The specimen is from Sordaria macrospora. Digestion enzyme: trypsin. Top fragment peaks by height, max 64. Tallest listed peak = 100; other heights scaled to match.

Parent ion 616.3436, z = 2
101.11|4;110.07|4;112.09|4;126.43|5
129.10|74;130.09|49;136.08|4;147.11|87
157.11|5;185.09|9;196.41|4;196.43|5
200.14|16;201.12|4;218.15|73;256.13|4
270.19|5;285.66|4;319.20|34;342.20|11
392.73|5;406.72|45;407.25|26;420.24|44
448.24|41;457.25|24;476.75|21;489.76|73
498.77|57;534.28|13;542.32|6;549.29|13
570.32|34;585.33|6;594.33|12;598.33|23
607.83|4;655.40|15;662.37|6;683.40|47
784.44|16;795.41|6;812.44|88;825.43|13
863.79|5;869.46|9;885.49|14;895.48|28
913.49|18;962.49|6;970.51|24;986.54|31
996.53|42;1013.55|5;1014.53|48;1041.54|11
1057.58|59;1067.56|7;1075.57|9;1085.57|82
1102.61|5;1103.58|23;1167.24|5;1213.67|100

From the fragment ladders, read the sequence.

Charge 2+ and m/z 616.3436 put the neutral mass of the precursor at 1230.673 Da.

Stepping through the y ions from the C-terminus, beginning from water plus a proton (19.018):
y1 147.11: +128.09 = K
y2 218.15: +71.04 = A
y3 319.20: +101.05 = T
y4 420.24: +101.04 = T
y5 549.29: +129.05 = E
y6 662.37: +113.08 = L/I
y7 825.43: +163.06 = Y
y8 962.49: +137.06 = H
y9 1075.57: +113.08 = L/I
The gap from the last y ion to the whole peptide (MH+) is 156.11, which corresponds to R

b ions in order from the N-terminus, measured from a proton (1.007):
b2 270.19: +269.18 = a gap that may be L/I + R (this step gives no order)
b3 407.25: +137.06 = H
b4 570.32: +163.07 = Y
b5 683.40: +113.08 = L/I
b6 812.44: +129.04 = E
b7 913.49: +101.05 = T
b8 1014.53: +101.04 = T
b9 1085.57: +71.04 = A
Beyond the last b ion, up to the whole peptide (MH+, less water): 128.10 = K

Peptide: RLHYLETTAK | calculated mass: 1230.672 Da. The masses do not tell L from I, so that choice is not read from the ladders.

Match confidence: 99%
Ion assignments: 101.11 (imm. K), 110.07 (imm. H), 112.09 (imm. R-NH3), 129.10 (y1-H2O), 130.09 (y1-NH3), 136.08 (imm. Y), 147.11 (y1), 200.14 (y2-H2O), 201.12 (y2-NH3), 218.15 (y2), 270.19 (b2), 319.20 (y3), 342.20 (b5++), 406.72 (b6++), 407.25 (b3), 420.24 (y4), 448.24 (b7-H2O++), 457.25 (b7++), 498.77 (b8-H2O++), 534.28 (b9-H2O++), 542.32 (a4), 549.29 (y5), 570.32 (b4), 607.83 (prec-NH3++), 655.40 (a5), 662.37 (y6), 683.40 (b5), 784.44 (a6), 795.41 (b6-NH3), 812.44 (b6), 825.43 (y7), 885.49 (a7), 895.48 (b7-H2O), 913.49 (b7), 962.49 (y8), 986.54 (a8), 996.53 (b8-H2O), 1014.53 (b8), 1057.58 (a9), 1067.56 (b9-H2O), 1075.57 (y9), 1085.57 (b9)